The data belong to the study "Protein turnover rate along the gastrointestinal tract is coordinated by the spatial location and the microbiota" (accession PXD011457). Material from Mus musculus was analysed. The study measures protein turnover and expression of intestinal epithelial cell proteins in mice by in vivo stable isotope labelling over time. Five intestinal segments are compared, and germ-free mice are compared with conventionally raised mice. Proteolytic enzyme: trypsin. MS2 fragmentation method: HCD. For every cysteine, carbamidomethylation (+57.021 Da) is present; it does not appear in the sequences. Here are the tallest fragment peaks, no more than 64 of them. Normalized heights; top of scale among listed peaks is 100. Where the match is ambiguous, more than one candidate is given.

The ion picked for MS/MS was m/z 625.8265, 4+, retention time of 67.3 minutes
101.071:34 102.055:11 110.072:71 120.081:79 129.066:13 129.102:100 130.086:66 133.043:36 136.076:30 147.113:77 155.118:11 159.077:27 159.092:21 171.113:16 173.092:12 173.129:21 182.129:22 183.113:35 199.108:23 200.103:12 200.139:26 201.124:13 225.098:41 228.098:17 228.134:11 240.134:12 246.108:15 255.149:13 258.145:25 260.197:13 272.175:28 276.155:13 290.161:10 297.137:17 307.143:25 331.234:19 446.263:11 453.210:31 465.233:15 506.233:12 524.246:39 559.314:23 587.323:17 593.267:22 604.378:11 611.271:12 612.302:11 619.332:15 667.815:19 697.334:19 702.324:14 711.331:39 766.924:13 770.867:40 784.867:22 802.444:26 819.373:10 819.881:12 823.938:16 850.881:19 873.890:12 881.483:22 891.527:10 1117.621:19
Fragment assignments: y1 +K (147.113), y2 +L (260.197), y3 +A (331.234), y4 +D (446.263), y14^2+ (766.924), y15^2+ +A (802.444), y17^2+ +GT (881.483), b2 +HS (225.098), b4 +LD (453.210), b5 +A (524.246), y1-H2O (129.102), y1-NH3 (130.086), b5-H2O (506.233), b6-H2O (593.267), b6-H2O^2+ (297.137), imm Q (101.071), imm E (102.055), imm H (110.072), imm F (120.081)
First choice: HSLDASQGTATGPRGIFTKEDALK (prob. 90%)
Modifications: none
Monoisotopic mass: 2499.2718 Da
Precursor mass error: +2.0 ppm
Share of listed intensity explained: 45%
Cleavages seen: 10 of 23
Protein's organism: Mus musculus
Observed mass: 2499.277 Da
Order taken from the database: H1-S2, L3-D4, S6-Q7, G8-T9, T11-E20
Further peaks fit a co-eluting peptide: TGSIAEPTPESSILSTRK (3+, m/z 625.33): b2 (159.077), b3 (246.108), y5 (604.378), y8 (891.527), y10 (1117.621)